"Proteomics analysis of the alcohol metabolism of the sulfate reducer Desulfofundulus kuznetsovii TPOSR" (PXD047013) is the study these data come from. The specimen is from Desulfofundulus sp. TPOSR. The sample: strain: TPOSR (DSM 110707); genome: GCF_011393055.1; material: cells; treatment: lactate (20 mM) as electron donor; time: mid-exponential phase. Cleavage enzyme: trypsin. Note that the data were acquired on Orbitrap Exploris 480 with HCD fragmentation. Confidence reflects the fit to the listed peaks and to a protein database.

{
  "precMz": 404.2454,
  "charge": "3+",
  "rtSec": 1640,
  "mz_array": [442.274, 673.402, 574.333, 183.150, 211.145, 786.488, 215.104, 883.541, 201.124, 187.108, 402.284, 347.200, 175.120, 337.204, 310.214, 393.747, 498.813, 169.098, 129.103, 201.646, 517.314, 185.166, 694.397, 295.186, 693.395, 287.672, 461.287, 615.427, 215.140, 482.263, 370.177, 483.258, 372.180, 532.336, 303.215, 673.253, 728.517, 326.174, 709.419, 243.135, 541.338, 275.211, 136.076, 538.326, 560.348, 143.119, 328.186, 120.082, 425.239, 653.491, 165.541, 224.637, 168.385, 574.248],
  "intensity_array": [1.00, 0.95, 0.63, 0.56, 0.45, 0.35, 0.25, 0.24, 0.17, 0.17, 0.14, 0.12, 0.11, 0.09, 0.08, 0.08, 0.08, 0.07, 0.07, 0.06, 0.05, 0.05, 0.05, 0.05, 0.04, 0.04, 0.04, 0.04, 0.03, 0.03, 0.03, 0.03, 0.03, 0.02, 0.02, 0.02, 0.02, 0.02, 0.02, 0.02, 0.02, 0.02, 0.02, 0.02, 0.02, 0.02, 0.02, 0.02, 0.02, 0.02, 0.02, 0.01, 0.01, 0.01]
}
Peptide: VDIPLVGDVKR, 99%
Theoretical neutral mass: 1209.7081 Da
Mass error: +5.2 ppm
Explained intensity: 84%
Bond coverage: 9 of 10
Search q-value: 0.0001
Neutral mass: 1209.714 Da
Residues the ladder does not order: V1-D2
Peak assignments: 175.120 [y1] | 183.150 [int IP-CO] | 187.108 [a2] | 201.646 [y3^2+] | 211.145 [int IP] | 215.104 [b2] | 287.672 [y5^2+] | 295.186 [y8^3+] | 303.215 [y2] | 310.214 [int PLV] | 326.174 [int DIP] | 328.186 [b3] | 337.204 [y6^2+] | 393.747 [y7^2+] | 402.284 [y3] | 425.239 [b4] | 442.274 [y8^2+] | 482.263 [int PLVGD] | 498.813 [y9^2+] | 517.314 [y4] | 538.326 [b5] | 574.333 [y5] | 673.402 [y6] | 786.488 [y7] | 883.541 [y8]